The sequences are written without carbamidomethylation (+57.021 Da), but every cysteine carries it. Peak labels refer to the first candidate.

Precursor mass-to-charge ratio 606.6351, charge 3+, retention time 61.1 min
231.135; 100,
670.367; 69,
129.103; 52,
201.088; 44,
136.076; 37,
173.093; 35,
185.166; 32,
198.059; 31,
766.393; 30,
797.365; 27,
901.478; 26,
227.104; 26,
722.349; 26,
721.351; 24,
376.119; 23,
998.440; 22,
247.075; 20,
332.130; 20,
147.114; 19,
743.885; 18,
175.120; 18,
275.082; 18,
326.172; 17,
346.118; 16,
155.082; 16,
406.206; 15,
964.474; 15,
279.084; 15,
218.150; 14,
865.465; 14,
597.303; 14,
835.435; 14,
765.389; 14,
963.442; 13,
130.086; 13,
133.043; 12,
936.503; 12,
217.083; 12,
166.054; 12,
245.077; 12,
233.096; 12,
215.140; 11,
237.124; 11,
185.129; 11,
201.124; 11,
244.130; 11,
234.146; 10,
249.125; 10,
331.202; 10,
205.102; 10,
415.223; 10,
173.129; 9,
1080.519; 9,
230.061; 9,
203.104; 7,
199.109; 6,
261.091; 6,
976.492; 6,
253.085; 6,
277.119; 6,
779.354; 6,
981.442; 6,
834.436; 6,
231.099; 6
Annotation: 147.11: y1 | 218.15: y2 | 901.48: y8 | 670.37: y12++ | 743.89: y13++ | 201.09: b2 | 332.13: b3 | 129.10: y1-H2O | 130.09: y1-NH3 | 201.12: y2-NH3 | 173.09: a2 | 326.17: internal PEV
Rank 1: AEMM(ox)PEVLPDRSEVAK - highly likely
PTMs: oxidation on M4
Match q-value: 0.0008
Species: Nematostella vectensis
Residues whose order the peaks leave open: A1-E2, P5-L8, P9-V14

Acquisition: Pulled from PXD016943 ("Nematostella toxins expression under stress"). This one is from Nematostella vectensis. Enzyme used for proteolysis: trypsin. Acquired on Q Exactive with HCD.